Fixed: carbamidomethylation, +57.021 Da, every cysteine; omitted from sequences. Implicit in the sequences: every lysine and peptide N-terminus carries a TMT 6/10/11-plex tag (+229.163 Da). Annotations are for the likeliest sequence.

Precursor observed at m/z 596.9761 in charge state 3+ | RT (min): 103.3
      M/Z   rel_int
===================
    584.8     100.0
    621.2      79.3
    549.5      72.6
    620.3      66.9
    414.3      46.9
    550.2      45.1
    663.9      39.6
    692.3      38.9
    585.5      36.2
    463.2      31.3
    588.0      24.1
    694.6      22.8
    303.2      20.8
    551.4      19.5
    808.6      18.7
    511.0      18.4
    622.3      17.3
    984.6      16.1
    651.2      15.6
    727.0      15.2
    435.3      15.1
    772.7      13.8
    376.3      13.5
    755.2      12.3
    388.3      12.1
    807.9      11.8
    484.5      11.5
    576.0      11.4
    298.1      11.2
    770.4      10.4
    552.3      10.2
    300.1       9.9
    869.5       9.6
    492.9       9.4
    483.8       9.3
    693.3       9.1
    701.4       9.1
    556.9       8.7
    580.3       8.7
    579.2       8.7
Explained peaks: 303.2 y3 +GAR | 463.2 y4 +C | 550.2 y5 +S | 621.2 y6 +A | 692.3 y7 +A | 414.3 b2 +AI | 770.4 b6 | 869.5 b7 +V | 984.6 b8 +D | 492.9 b8++ | 549.5 b9++ +L | 584.8 b10++ +A | 620.3 b11++ +A | 663.9 b12++ +S | 772.7 b14++ +CG | 807.9 b15++ +A | 580.3 b4-H2O | 483.8 b8-H2O++ | 576.0 b10-H2O++ | 551.4 y5 M+1 | 622.3 y6 M+1 | 693.3 y7 M+1
Call: AIPSDGVDLAASCGAR (secure, 99%)
PTMs: only the fixed ones
Formula: C71[13C]4H126N21[15N]O26S
Precursor error: +1.4 ppm
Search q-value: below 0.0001
Protein's organism: Homo sapiens
Observed mass: 1787.906 Da
Order not fixed by the main ion series: A1-I2, P3-G6

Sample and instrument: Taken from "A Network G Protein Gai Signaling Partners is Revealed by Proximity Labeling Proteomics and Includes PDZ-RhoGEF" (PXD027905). The sample originates from Homo sapiens. Proteolysis was carried out with trypsin. Fragment spectra were generated by CID and measured on Orbitrap Fusion. Fragment m/z values are accurate only to about 0.5.